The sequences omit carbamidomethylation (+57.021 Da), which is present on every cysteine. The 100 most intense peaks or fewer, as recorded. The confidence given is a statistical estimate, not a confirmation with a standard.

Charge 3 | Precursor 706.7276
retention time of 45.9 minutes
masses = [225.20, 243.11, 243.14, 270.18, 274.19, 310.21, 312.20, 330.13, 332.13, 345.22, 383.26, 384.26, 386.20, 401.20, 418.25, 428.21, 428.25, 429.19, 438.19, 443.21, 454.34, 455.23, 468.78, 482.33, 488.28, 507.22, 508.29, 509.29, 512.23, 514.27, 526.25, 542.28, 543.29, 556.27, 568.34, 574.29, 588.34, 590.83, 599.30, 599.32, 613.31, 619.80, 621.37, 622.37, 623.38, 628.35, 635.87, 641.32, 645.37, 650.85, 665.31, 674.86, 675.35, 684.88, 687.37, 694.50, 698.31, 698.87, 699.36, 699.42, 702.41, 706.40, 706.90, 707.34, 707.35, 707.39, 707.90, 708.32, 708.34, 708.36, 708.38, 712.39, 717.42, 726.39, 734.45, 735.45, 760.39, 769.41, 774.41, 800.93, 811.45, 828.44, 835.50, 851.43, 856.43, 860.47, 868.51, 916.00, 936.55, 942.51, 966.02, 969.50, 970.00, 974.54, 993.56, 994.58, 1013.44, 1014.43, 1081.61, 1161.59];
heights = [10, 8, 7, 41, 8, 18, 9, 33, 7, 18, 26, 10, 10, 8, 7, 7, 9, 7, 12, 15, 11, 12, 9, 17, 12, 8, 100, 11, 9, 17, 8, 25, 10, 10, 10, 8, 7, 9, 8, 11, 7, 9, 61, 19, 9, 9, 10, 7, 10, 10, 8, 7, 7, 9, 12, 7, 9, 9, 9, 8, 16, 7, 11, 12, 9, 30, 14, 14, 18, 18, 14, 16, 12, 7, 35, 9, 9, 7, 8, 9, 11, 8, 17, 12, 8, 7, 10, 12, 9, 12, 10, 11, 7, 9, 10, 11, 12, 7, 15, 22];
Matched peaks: 274.19 y2; 345.22 y3; 508.29 y4; 621.37 y5; 734.45 y6; 835.50 y7; 418.25 y7(2+); 936.55 y8; 468.78 y8(2+); 993.56 y9; 974.54 y18(2+); 270.18 b3; 383.26 b4; 482.33 b5; 712.39 b7; 811.45 b8; 717.42 y6-NH3; 488.28 y9-H2O(2+); 645.37 y12-H2O(2+); 916.00 y17-H2O(2+); 966.02 y18-NH3(2+); 454.34 a5; 330.13 internal VDD; 443.21 internal LVDD; 384.26 b4 13C; 509.29 y4 13C; 622.37 y5 13C; 623.38 y5 13C2; 735.45 y6 13C
First choice: GLVLVDDVLNSGTTLIYAVR, near certain, 99%
Calculated monoisotopic mass: 2117.1732 Da
Error: -5.8 ppm
Bond coverage: 14 of 19
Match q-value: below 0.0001

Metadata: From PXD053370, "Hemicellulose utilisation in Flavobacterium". Sample origin: Flavobacterium sp. F52. Sample conditions: material: whole cells; medium: minimal A medium with glucose. The proteins had been digested by trypsin. The experiment used Orbitrap Fusion as its mass spectrometer.